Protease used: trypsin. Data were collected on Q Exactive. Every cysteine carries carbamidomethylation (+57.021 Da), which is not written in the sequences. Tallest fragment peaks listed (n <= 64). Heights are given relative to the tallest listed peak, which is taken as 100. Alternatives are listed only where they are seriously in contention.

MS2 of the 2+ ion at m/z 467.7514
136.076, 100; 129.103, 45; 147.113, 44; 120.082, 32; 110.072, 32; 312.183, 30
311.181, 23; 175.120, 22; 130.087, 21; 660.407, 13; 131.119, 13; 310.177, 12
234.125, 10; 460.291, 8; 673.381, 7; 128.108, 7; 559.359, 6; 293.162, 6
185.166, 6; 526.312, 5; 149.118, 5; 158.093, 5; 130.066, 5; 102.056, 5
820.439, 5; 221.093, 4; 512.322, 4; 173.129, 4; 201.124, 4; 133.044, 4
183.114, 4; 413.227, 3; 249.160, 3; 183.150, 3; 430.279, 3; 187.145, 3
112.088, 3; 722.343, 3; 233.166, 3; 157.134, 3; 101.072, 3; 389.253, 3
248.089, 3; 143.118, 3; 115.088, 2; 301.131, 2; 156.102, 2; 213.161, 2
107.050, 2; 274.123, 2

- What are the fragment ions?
    175.120 y1
  413.227 y3
  526.312 y4
  673.381 y5
  158.093 y1-NH3
  234.125 a2
  110.072 imm(H)
  112.088 imm(R-NH3)
  120.082 imm(F)

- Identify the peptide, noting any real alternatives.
  NFFLTHR (99%)